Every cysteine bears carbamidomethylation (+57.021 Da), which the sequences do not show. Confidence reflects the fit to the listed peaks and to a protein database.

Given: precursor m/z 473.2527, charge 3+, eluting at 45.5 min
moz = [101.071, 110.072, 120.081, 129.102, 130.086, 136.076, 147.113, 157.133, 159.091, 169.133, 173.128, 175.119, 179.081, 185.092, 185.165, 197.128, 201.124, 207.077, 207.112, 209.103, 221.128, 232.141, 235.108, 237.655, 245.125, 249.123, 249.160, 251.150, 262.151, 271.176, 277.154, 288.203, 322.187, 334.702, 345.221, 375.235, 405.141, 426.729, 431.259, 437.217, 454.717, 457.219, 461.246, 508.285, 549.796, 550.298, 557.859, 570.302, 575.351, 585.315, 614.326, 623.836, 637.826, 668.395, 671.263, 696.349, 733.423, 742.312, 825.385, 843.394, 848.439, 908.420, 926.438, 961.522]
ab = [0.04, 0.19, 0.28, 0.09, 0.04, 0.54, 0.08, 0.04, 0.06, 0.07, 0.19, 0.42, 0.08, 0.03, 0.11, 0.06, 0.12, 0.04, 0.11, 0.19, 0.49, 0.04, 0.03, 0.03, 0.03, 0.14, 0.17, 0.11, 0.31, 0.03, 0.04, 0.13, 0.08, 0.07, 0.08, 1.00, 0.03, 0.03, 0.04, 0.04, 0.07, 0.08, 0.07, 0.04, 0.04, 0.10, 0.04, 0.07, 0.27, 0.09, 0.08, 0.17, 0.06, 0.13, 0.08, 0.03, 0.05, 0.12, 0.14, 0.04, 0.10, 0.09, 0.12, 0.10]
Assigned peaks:
- y1 +R, 175.12
- y2 +S, 262.15
- y3 +L, 375.24
- y4^2 +V, 237.66
- y5 +T, 575.35
- y7 +GT, 733.42
- y8 +D, 848.44
- y9 +L, 961.52
- y10^2 +H, 549.80
- y11^2 +A, 585.32
- b2 +TF, 249.12
- b4 +AH, 457.22
- b5 +L, 570.30
- b8 +DGT, 843.39
- y2-NH3, 245.13
- b8-H2O, 825.39
- b9-H2O, 926.44
- a2, 221.13
- int(TV-CO), 173.13
- int(TV), 201.12
- int(AH), 209.10
- int(HL), 251.15
- int(AHL), 322.19
- immonium H, 110.07
- immonium F, 120.08
What it could be:
1) TFAHLDGTTVLSR, 99%
PTMs: none; Molecular formula: C62H100N18O20; Theoretical neutral mass: 1416.7361 Da; Explained intensity: 59%; From protein: ATP synthase subunit beta (atpD, P26527); Organism: Synechocystis sp.; Precursor neutral mass: 1416.736 Da; Specificity: one end was not made by the enzyme; Order not fixed by the main ion series: T1-F2, G7-T8

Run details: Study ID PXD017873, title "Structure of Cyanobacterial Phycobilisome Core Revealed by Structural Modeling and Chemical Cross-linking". The analysed material came from Synechocystis sp. PCC 6803 substr. GT-S. Sample details: treatment: BS3 chemical cross-linking. Cleavage enzyme: trypsin. The data come from Q Exactive HF.